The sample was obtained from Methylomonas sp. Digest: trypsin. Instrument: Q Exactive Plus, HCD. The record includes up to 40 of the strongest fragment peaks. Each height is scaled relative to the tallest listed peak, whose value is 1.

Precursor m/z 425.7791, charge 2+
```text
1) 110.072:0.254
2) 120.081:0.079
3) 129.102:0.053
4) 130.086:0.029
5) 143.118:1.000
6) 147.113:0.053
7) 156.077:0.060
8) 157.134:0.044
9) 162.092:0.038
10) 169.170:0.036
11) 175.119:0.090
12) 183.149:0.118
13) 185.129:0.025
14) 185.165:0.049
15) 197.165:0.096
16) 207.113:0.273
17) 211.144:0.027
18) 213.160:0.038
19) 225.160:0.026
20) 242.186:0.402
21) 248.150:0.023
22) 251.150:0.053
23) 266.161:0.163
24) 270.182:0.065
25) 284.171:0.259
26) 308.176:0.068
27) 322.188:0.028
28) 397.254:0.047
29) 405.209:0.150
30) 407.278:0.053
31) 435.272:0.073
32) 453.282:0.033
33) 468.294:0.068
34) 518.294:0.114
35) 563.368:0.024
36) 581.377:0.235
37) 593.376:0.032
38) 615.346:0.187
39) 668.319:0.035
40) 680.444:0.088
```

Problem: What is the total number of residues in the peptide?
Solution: A total of 7 residues.

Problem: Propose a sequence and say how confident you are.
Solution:
1. [Carbamidomethyl]-LVLAIHK: fairly confident, 85%
2. none of these: doubtful, 15%

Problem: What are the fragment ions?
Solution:
147.113  y1
284.171  y2
397.254  y3
468.294  y4
581.377  y5
680.444  y6
270.182  b2
129.102  y1-H2O
130.086  y1-NH3
266.161  y2-H2O
143.118  a1
242.186  a2
157.134  internal-LA-CO
185.129  internal-LA
185.165  internal-VL-CO
213.160  internal-VL
251.150  internal-IH
322.188  internal-AIH
435.272  internal-LAIH
110.072  Imm-H

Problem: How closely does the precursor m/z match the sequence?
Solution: Expected m/z 425.7791; deviation 0.0 ppm.